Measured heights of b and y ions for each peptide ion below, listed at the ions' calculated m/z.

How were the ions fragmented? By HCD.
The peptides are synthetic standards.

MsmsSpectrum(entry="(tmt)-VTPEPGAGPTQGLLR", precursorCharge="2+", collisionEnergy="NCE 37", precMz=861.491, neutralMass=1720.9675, peaks=[(175.1190,27.0,"y(1)"),(288.2030,4.0,"y(2)"),(329.2386,100.0,"b(1)"),(401.2871,3.0,"y(3)"),(430.2863,85.0,"b(2)"),(458.3085,9.0,"y(4)"),(533.8038,16.0,"y(11)(2+)"),(586.3671,5.0,"y(5)"),(656.3817,46.0,"b(4)"),(687.4148,2.0,"y(6)"),(697.3754,3.0,"y(14)(2+)"),(753.4344,2.0,"b(5)"),(784.4676,9.0,"y(7)"),(810.4559,7.0,"b(6)"),(841.4890,15.0,"y(8)"),(881.4930,15.0,"b(7)"),(912.5261,6.0,"y(9)"),(938.5145,14.0,"b(8)"),(969.5476,9.0,"y(10)"),(1066.6003,98.0,"y(11)"),(1136.6149,3.0,"b(10)"),(1195.6429,7.0,"y(12)"),(1264.6735,2.0,"b(11)"),(1292.6957,82.0,"y(13)"),(1321.6949,3.0,"b(12)"),(1393.7434,33.0,"y(14)"),(1434.7791,2.0,"b(13)"),(1547.8630,5.0,"b(14)")])

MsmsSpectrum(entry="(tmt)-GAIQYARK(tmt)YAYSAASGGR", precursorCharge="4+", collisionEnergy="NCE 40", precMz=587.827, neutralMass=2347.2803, peaks=[(175.1190,82.0,"y(1)"),(232.1404,7.0,"y(2)"),(287.1917,19.0,"b(1)"),(289.1619,17.0,"y(3)"),(358.2288,90.0,"b(2)"),(376.1939,51.0,"y(4)"),(447.2310,48.0,"y(5)"),(449.6151,6.0,"b(8)(3+)"),(471.3128,97.0,"b(3)"),(495.2901,19.0,"b(7)(2+)"),(518.2681,48.0,"y(6)"),(527.6486,9.0,"b(10)(3+)"),(582.0031,19.0,"b(11)(3+)"),(599.3714,100.0,"b(4)"),(605.3002,80.0,"y(7)"),(611.0137,46.0,"b(12)(3+)"),(634.6928,46.0,"b(13)(3+)"),(658.3718,37.0,"b(14)(3+)"),(680.3646,17.0,"y(11)(2+)"),(687.3825,13.0,"b(15)(3+)"),(688.0392,14.0,"y(17)(3+)"),(706.3896,15.0,"b(16)(3+)"),(725.3968,45.0,"b(17)(3+)"),(762.4348,23.0,"b(5)"),(768.3635,45.0,"y(8)"),(833.4719,13.0,"b(6)"),(839.4006,35.0,"y(9)"),(939.4946,8.0,"y(15)(2+)"),(989.5730,7.0,"b(7)"),(1002.4639,33.0,"y(10)")])

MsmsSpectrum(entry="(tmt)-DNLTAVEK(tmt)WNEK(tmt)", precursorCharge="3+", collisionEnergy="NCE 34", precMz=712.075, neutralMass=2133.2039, peaks=[(345.1971,75.0,"b(1)"),(376.2757,67.0,"y(1)"),(459.2401,52.0,"b(2)"),(505.3183,33.0,"y(2)"),(572.3242,44.0,"b(3)"),(581.8528,100.0,"y(5)(2+)"),(619.3613,56.0,"y(3)"),(646.3741,37.0,"y(6)(2+)"),(665.3926,67.0,"b(8)(2+)"),(673.3718,37.0,"b(4)"),(695.9084,28.0,"y(7)(2+)"),(731.4269,37.0,"y(8)(2+)"),(744.4089,68.0,"b(5)"),(758.4322,28.0,"b(9)(2+)"),(781.9507,54.0,"y(9)(2+)"),(805.4406,50.0,"y(4)"),(815.4537,25.0,"b(10)(2+)"),(838.4928,30.0,"y(10)(2+)"),(843.4774,33.0,"b(6)"),(879.9750,37.0,"b(11)(2+)"),(895.5143,44.0,"y(11)(2+)"),(972.5200,34.0,"b(7)"),(1291.7411,6.0,"y(6)")])

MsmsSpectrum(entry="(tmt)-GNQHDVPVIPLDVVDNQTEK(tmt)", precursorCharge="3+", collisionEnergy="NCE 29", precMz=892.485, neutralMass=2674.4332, peaks=[(287.1917,4.0,"b(1)"),(333.6797,4.0,"b(4)(2+)"),(376.2757,48.0,"y(1)"),(391.1931,87.0,"b(5)(2+)"),(401.2346,3.0,"b(2)"),(440.7274,100.0,"b(6)(2+)"),(489.2538,40.0,"b(7)(2+)"),(505.3183,24.0,"y(2)"),(529.2932,10.0,"b(3)"),(538.7880,62.0,"b(8)(2+)"),(595.3300,31.0,"b(9)(2+)"),(606.3660,43.0,"y(3)"),(666.3521,7.0,"b(4)"),(700.3984,5.0,"b(11)(2+)"),(734.4246,19.0,"y(4)"),(743.9012,12.0,"y(11)(2+)"),(757.9119,19.0,"b(12)(2+)"),(781.3790,68.0,"b(5)"),(800.4432,4.0,"y(12)(2+)"),(807.4460,8.0,"b(13)(2+)"),(848.4675,36.0,"y(5)"),(880.4474,84.0,"b(6)"),(963.4944,58.0,"y(6)"),(977.5002,5.0,"b(7)"),(1062.5629,34.0,"y(7)"),(1076.5686,27.0,"b(8)"),(1161.6312,18.0,"y(8)"),(1189.6527,60.0,"b(9)"),(1276.6582,17.0,"y(9)"),(1486.7950,45.0,"y(11)")])

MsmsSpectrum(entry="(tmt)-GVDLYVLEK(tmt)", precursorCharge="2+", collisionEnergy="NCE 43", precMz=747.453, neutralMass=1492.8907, peaks=[(287.1917,27.0,"b(1)"),(376.2757,35.0,"y(1)"),(386.2601,14.0,"b(2)"),(501.2870,100.0,"b(3)"),(505.3183,16.0,"y(2)"),(614.3711,33.0,"b(4)"),(618.4024,19.0,"y(3)"),(717.4708,10.0,"y(4)"),(777.4344,35.0,"b(5)"),(876.5028,16.0,"b(6)"),(880.5341,6.0,"y(5)"),(989.5869,5.0,"b(7)"),(993.6182,5.0,"y(6)"),(1108.6451,2.0,"y(7)"),(1118.6295,3.0,"b(8)")])

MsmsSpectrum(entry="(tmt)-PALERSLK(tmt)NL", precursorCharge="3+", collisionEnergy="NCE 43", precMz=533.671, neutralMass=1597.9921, peaks=[(132.1019,25.0,"y(1)"),(246.1448,21.0,"y(2)"),(327.2230,8.0,"b(1)"),(398.2601,100.0,"b(2)"),(398.7476,30.0,"b(5)(2+)"),(442.2636,6.0,"b(6)(2+)"),(480.3136,41.0,"y(6)(2+)"),(498.8056,5.0,"b(7)(2+)"),(511.3441,88.0,"b(3)"),(544.8349,7.0,"y(7)(2+)"),(601.3770,10.0,"y(8)(2+)"),(603.4027,49.0,"y(3)"),(636.8955,18.0,"y(9)(2+)"),(640.3867,44.0,"b(4)"),(716.4868,16.0,"y(4)"),(796.4879,8.0,"b(5)"),(803.5188,31.0,"y(5)"),(996.6039,9.0,"b(7)")])